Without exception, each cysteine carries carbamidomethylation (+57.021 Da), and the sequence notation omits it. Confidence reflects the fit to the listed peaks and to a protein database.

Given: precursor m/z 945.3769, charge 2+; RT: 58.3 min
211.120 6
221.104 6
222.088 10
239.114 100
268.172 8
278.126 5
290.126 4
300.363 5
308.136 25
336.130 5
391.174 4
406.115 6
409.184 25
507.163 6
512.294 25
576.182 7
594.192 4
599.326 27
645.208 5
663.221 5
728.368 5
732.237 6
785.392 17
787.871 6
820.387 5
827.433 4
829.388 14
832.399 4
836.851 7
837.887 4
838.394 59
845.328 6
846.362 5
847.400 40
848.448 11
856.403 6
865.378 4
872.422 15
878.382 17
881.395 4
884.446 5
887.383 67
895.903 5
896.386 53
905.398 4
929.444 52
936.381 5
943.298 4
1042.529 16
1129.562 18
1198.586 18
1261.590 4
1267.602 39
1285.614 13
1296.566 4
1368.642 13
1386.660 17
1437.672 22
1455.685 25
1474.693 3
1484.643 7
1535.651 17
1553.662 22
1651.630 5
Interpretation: THS[Phospho]TSS[Phospho]SLGSGESPFSR[Label:13C(6)]
Confidence: firm
Alternatives: none
Mods: phosphorylation on S3, phosphorylation on S6 and a heavy SILAC label on R17 | Theoretical neutral mass: 1888.7337 Da | Bonds covered: 13 of 16 | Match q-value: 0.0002 | Residues whose order the peaks leave open: T1-H2, P14-F15, S16-R17
Fragment matches: 211.120 a2, 221.104 b2-H2O, 239.114 b2, 268.172 y2, 308.136 b3-H3PO4, 406.115 b3, 409.184 b4-H3PO4, 507.163 b4, 512.294 y4, 576.182 b5-H2O, 594.192 b5, 599.326 y5, 663.221 b6-H3PO4, 728.368 y6, 785.392 y7, 872.422 y8, 896.386 p-H3PO4++, 929.444 y9, 936.381 p-H2O++, 943.298 b8-H2O, 1042.529 y10, 1129.562 y11, 1198.586 y12-H3PO4, 1285.614 y13-H3PO4, 1296.566 y12, 1386.660 y14-H3PO4, 1484.643 y14, 1553.662 y15-H3PO4, 1651.630 y15

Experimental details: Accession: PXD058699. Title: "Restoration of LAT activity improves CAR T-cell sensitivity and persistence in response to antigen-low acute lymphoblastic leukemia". Taxon: Homo sapiens. Experimental condition: strain: Jurkat (CD22BBz CAR clone) co-incubated with NALM6; material: cells; time: 15 min co-incubation; extract: phosphopeptides (TiO2 and Fe-NTA enrichment); fraction: high pH fraction 11. Digestion enzyme: trypsin. Fragmentation was carried out by HCD, with Q Exactive HF-X as the instrument.